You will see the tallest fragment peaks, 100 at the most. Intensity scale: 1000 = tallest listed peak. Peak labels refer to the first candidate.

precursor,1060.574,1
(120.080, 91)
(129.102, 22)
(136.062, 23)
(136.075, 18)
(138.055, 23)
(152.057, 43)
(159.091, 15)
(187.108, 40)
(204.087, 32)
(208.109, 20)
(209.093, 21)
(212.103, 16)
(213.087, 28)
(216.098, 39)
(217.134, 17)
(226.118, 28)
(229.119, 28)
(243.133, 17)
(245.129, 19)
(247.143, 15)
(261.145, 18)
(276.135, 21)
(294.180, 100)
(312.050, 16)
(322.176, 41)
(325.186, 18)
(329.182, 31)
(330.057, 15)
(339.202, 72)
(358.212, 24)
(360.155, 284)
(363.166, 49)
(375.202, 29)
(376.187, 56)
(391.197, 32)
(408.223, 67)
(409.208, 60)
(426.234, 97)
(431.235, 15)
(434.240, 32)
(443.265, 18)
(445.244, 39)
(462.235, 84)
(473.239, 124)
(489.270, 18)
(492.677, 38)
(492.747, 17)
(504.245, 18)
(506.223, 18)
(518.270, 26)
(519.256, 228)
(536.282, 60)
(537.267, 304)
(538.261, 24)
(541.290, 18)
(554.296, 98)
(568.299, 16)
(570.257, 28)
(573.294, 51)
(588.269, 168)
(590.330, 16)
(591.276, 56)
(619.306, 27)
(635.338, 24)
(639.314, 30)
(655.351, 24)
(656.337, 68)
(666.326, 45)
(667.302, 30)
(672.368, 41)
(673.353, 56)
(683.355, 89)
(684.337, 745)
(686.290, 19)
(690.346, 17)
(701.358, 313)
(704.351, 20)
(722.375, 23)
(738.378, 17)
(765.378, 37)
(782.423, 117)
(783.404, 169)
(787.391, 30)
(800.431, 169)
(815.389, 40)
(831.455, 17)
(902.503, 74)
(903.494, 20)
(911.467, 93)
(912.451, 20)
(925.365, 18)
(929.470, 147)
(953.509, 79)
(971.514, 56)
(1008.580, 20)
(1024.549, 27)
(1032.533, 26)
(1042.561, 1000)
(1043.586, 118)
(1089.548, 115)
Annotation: 1042.56 prec-H2O, 684.34 b6-NH3, 701.36 b6, 537.27 b5-NH3, 800.43 b7, 783.40 b7-NH3, 929.47 b8, 782.42 b7-H2O, 554.30 b5, 426.23 b4, 911.47 b8-H2O, 120.08 imm. F, 683.36 b6-H2O, 462.24 internal SQFV, 339.20 b3, 408.22 b4-H2O, 536.28 b5-H2O, 409.21 b4-NH3, 376.19 internal FVE, 363.17 internal SQF, 672.37 internal PISQFV, 216.10 internal SQ, 329.18 internal ISQ, 375.20 internal QFV, 226.12 b2, 229.12 internal VE, 635.34 y5, 722.38 y6, 276.14 internal QF, 912.45 b8-NH3, 704.35 y6-H2O, 489.27 y4-H2O, 261.15 y2, 504.25 internal QFVE, 243.13 y2-H2O, 247.14 internal FV
Candidate: QPISQFVEI
Certainty: firm
Next best: none found
Mods: none; Monoisotopic mass: 1059.5601 Da; Matched intensity: 60%; Bond coverage: 7 of 8; Protein: WD repeat- and FYVE domain-containing protein 4 (WDFY4, Q6ZS81); Protein positions: 428-436; Organism: Homo sapiens; Precursor neutral mass: 1059.567 Da

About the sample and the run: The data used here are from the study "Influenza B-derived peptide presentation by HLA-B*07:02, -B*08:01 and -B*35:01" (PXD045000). The material is from Homo sapiens. The sample: strain: C1R.B*35:01; material: B-lymphoblastoid cells; genotype: transfected with HLA-B*35:01; treatment: uninfected; extract: HLA class I peptides immunopurified with W6/32 antibody; fraction: pool 5. Prep note: protease digestion skipped. Mass spectrometer: Q Exactive.